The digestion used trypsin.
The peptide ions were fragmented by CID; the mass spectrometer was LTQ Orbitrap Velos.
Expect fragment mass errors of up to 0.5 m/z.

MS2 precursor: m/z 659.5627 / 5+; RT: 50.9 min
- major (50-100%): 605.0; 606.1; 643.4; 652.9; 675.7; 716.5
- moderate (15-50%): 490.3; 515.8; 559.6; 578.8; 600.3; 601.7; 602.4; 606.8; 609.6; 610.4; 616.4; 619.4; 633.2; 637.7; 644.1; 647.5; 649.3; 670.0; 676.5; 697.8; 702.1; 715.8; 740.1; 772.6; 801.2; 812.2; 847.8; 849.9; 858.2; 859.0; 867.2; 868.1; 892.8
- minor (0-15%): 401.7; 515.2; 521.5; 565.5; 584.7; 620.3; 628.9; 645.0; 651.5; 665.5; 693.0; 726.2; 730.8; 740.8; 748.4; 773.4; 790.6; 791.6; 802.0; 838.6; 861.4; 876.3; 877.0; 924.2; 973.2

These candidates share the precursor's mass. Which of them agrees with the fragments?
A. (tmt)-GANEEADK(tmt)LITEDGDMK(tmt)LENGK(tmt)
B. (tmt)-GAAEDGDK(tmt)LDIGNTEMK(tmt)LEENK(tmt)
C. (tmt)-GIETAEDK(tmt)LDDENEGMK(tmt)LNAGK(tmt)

The answer is B. Matched b and y fragment ions: 8 for A, 23 for B and 4 for C.

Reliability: confident
Fragment assignments: {"490.3": "y_2 +NK(tmt)", "619.4": "y_3 +E", "748.4": "y_4 +E", "861.4": "y_5 +L", "675.7": "y_7 2+ +MK(tmt)", "740.1": "y_8 2+ +E", "876.3": "y_11 2+ +GNT", "584.7": "y_11 3+", "772.6": "b_11 2+", "801.2": "b_12 2+ +G", "858.2": "b_13 2+ +N", "973.2": "b_15 2+ +TE", "620.3": "y_3 isotope"}